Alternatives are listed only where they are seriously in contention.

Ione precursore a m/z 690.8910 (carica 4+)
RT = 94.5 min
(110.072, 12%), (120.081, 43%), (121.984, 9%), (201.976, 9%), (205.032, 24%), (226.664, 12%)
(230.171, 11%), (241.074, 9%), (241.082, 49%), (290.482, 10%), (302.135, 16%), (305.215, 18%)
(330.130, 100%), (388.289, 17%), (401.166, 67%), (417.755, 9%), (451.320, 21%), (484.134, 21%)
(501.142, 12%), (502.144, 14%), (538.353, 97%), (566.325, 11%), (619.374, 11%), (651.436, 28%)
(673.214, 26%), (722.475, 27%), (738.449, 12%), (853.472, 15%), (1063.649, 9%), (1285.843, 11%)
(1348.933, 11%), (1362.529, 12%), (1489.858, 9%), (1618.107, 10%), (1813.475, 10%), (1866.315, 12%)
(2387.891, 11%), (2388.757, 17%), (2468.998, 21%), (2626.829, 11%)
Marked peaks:
immonium F: 120.081
b2-H2O: 241.082
a3: 302.135
tag ion: 305.215
b3: 330.130
b4: 401.166
y1: 451.320
y2: 538.353
AK[+304.2071]D internal: 619.374
y3: 651.436
y4: 722.475
SFAK[+304.2071] internal: 738.449
Top candidate: [+42.0106]-TDAAVSFAK[+304.2071]DFLAGGVAAAISK[+304.2071]
Posterior probability: 0.90
Lower-ranked matches: none
Elemental formula: C113[13C]14H204N26[15N]4O37
Backbone bonds with an ion: 6 of 21
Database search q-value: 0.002
Protein: ADP/ATP translocase 2 (SLC25A5, P05141)
Location: 2-23
Taxon: Homo sapiens
Precursor neutral mass: 2759.535 Da
Order not shown by the fragments: T1-A3, V5-A18

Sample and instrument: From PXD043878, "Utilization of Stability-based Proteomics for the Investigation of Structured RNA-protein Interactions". Organism of origin: Homo sapiens. The protein sample was treated with trypsin for digestion. Fragmentation: HCD; instrument: Orbitrap Exploris 480.